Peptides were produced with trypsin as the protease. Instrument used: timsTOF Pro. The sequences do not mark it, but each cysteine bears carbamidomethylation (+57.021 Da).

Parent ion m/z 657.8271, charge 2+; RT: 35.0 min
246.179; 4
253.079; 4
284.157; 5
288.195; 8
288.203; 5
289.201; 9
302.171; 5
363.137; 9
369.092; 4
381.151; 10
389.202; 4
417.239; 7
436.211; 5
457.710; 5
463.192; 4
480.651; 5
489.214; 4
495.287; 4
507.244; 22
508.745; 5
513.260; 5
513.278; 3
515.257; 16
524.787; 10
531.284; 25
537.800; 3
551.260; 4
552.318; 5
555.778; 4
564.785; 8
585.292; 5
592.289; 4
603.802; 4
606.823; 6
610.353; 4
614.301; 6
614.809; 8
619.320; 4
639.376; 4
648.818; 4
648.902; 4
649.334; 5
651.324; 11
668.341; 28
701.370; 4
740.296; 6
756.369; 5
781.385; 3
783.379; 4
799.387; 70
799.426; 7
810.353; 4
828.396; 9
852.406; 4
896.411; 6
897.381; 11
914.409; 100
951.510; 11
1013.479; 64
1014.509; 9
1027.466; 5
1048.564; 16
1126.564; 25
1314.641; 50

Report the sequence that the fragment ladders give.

Since the precursor at m/z 657.8271 has charge 2+, its neutral mass is 1313.640 Da.

y ladder as read from the C-terminus, with water plus a proton (19.018) as the base:
y2 288.203: +269.185 = possibly L/I + R (order not shown)
y3 417.239: +129.036 = E
y4 531.284: +114.045 = N
y5 668.341: +137.057 = H
y6 799.387: +131.046 = M
y7 914.409: +115.022 = D
y8 1013.479: +99.070 = V
y9 1126.564: +113.085 = L/I
MH+ minus the last y ion: 188.08 = possibly S + T (order not shown)

Start at 1.007 (a proton) and follow the b series from the N-terminus:
b 302.171: +301.164 = an open gap
b 1027.466: +725.295 = an open gap
The last b ion falls 269.17 short of MH+ minus water, which corresponds to possibly L/I + R (order not shown)

These singly charged ions give only part of the sequence: [188.08]LVDMHNE[269.185]. Mass does not tell L from I, so L stands for either.

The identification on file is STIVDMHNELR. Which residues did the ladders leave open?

ST accounts for the 188.08 gap (calc. 188.080).
LR accounts for the 269.185 gap (calc. 269.185).
Calculated mass 1313.640 Da; observed 1313.640 Da.

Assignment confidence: 0.99
Interpreted peaks: 914.409 y7; 799.387 y6; 1013.479 y8; 1314.641 precursor; 668.341 y5; 531.284 y4; 1126.564 y9; 507.244 y8 2+; 897.381 y7-NH3; 651.324 y5-NH3; 381.151 int(HNE); 363.137 int(HNE-H2O); 417.239 y3; 614.301 y10 2+; 896.411 y7-H2O; 284.157 b3-H2O; 457.710 y7 2+; 1027.466 b9; 302.171 b3; 288.203 y2; 648.818 precursor-H2O 2+; 513.278 y4-H2O; 781.385 y6-H2O